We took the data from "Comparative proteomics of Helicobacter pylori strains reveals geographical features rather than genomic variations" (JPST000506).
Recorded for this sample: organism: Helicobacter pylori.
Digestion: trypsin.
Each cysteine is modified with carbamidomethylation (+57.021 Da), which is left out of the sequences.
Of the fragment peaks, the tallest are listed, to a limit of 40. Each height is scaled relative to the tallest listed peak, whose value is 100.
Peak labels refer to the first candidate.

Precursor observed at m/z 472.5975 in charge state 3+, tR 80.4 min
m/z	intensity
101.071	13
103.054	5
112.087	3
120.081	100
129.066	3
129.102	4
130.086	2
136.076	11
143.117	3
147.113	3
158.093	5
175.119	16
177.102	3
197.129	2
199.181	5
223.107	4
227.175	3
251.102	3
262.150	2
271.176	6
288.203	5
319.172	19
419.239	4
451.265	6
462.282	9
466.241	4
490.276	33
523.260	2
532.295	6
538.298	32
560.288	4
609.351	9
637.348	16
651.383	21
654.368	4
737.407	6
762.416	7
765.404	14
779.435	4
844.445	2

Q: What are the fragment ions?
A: 175.119 -> y(1) | 288.203 -> y(2) | 451.265 -> y(3) | 538.298 -> y(4) | 651.383 -> y(5) | 779.435 -> y(6) | 419.239 -> b(3) | 490.276 -> b(4) | 637.348 -> b(5) | 319.172 -> b(5)(2+) | 765.404 -> b(6) | 158.093 -> y(1)-NH3 | 271.176 -> y(2)-NH3 | 762.416 -> y(6)-NH3 | 120.081 -> b(2)-NH3(2+) | 462.282 -> a(4) | 609.351 -> a(5) | 737.407 -> a(6) | 223.107 -> int(SY-CO) | 251.102 -> int(SY) | 101.071 -> immonium Q | 112.087 -> immonium R-NH3 | 136.076 -> immonium Y

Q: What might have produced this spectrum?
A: {"RVYAFQISYLR": 0.99}

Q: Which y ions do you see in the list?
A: y1, y2, y3, y4, y5 and y6.

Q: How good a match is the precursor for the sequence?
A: The theoretical m/z is 472.5980, which gives an error of -1.0 ppm.